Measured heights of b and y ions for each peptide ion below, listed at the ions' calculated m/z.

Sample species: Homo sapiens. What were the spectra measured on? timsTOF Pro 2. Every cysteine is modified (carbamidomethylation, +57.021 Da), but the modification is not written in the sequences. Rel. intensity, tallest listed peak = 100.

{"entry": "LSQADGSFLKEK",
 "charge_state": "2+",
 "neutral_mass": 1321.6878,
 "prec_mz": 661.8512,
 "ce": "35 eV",
 "mz": [404.250,517.334,664.403,751.435,806.368,808.456,923.483,994.520,1122.579],
 "intensity": [26,27,54,29,25,100,11,14,11],
 "ann": ["y3","y4","y5","y6","b8","y7","y8","y9","y10"]}

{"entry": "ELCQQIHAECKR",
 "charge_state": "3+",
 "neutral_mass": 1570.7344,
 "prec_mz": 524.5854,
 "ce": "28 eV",
 "mz": [243.134,303.214,400.695,403.165,457.237,463.245,521.267,585.296,592.287,663.324,665.311,721.853,800.383,913.467,1041.526],
 "intensity": [28,94,100,13,27,39,53,33,67,69,34,48,99,49,52],
 "ann": ["b2","y2","y6^2+","b3","y7^2+","y3","y8^2+","y9^2+","y4","y5","y10^2+","y11^2+","y6","y7","y8"]}

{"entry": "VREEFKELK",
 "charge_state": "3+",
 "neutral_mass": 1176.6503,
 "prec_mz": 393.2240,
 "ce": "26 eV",
 "mz": [256.177,260.197,332.705,385.219,389.239,459.738,514.262,516.280,517.334,539.798,661.330,664.403,789.425,793.445,918.468],
 "intensity": [17,4,8,30,23,13,100,7,13,5,48,3,12,5,7],
 "ann": ["b2","y2","y5^2+","b3","y3","b7^2+","b4","b8^2+","y4","y8^2+","b5","y5","b6","y6","b7"]}

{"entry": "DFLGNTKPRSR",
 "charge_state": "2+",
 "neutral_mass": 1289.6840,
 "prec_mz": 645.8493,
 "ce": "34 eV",
 "mz": [263.103,376.187,515.305,915.512,1028.596,1029.548,1116.580],
 "intensity": [95,90,58,95,38,42,100],
 "ann": ["b2","b3","y4","y8","y9","b9","b10"]}

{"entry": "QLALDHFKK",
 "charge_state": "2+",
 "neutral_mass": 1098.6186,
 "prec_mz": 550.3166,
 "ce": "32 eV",
 "mz": [275.208,313.187,422.276,541.298,559.335,674.362,787.446,825.425,858.483,971.567],
 "intensity": [68,27,100,25,53,10,11,48,48,42],
 "ann": ["y2","b3","y3","b5","y4","y5","y6","b7","y7","y8"]}

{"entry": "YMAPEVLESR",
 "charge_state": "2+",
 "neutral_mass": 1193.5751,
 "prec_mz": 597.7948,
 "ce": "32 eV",
 "mz": [262.151,295.111,366.148,391.194,504.278,603.346,732.389,804.396,829.441,900.479,1031.519],
 "intensity": [17,43,30,54,80,45,47,37,100,80,25],
 "ann": ["y2","b2","b3","y3","y4","y5","y6","b7","y7","y8","y9"]}

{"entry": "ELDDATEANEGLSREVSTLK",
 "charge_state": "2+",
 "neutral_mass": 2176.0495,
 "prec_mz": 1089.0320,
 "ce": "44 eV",
 "mz": [361.245,448.277,473.188,845.352,919.521,1088.438,1089.626,1345.575,1403.749,1501.677,1630.719],
 "intensity": [54,40,63,92,88,100,19,19,56,23,21],
 "ann": ["y3","y4","b4","b8","y8","b10","y10","b13","y13","b14","b15"]}

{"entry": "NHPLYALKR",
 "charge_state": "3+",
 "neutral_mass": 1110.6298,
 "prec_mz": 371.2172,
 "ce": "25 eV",
 "mz": [252.109,303.214,349.162,416.298,430.771,462.246,487.335,499.301,650.398,763.482],
 "intensity": [29,56,28,14,78,58,87,49,100,32],
 "ann": ["b2","y2","b3","y3","y7^2+","b4","y4","y8^2+","y5","y6"]}

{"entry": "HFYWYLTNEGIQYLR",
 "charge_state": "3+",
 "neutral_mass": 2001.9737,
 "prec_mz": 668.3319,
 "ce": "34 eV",
 "mz": [285.135,448.198,451.266,506.240,547.285,579.325,634.277,656.293,692.409,749.430,797.341,878.473,910.425,992.516,1011.472,1093.564,1206.648,1254.558,1311.579],
 "intensity": [47,51,26,39,36,80,18,35,56,100,38,27,41,86,15,62,9,8,46],
 "ann": ["b2","b3","y3","b7^2+","y9^2+","y4","b4","b10^2+","y5","y6","b5","y7","b6","y8","b7","y9","y10","b9","b10"]}

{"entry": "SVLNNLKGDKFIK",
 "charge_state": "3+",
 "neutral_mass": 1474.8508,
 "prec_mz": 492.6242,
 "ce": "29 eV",
 "mz": [260.197,407.265,414.235,474.797,531.819,535.360,588.840,645.382,694.917,707.409,835.504,948.588,1062.631],
 "intensity": [58,100,49,61,58,46,52,65,12,62,31,60,13],
 "ann": ["y2","y3","b4","y8^2+","y9^2+","y4","y10^2+","y11^2+","y12^2+","y6","y7","y8","y9"]}

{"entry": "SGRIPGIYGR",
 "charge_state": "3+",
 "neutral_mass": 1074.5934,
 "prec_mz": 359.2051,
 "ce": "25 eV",
 "mz": [232.140,301.162,395.204,414.246,466.277,508.288,511.299,565.309,568.320,662.362],
 "intensity": [14,82,73,100,69,31,14,16,13,71],
 "ann": ["y2","b3","y3","b4","y8^2+","y4","b5","y5","b6","y6"]}

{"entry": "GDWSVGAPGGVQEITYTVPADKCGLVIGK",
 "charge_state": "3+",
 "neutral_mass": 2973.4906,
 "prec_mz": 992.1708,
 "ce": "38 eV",
 "mz": [359.135,416.287,446.167,545.235,602.257,673.294,746.423,770.347,811.435,874.518,932.498,989.545,996.527,1046.061,1074.572,1103.083,1151.609,1157.635,1187.128,1215.639,1265.173,1308.689,1621.862],
 "intensity": [38,25,14,21,16,44,19,14,38,31,34,6,55,14,56,14,97,21,18,100,17,27,14],
 "ann": ["b3","y4","b4","b5","b6","b7","y7","b8","y15^2+","y8","y17^2+","y9","y18^2+","y19^2+","y20^2+","y21^2+","y22^2+","y11","y23^2+","y24^2+","y25^2+","y26^2+","y15"]}

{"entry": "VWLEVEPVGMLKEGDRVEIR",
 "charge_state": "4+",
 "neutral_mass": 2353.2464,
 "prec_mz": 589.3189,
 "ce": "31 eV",
 "mz": [288.203,399.239,422.735,487.257,516.314,528.282,551.304,607.846,627.350,672.415,701.877,787.442,799.938,844.464,853.445,913.993,1035.057],
 "intensity": [55,16,85,15,88,90,36,39,55,60,39,100,81,19,39,54,51],
 "ann": ["y2","b3","y7^2+","y8^2+","y4","b4","y9^2+","y10^2+","b5","y5","y12^2+","y6","y14^2+","y7","b7","y16^2+","y18^2+"]}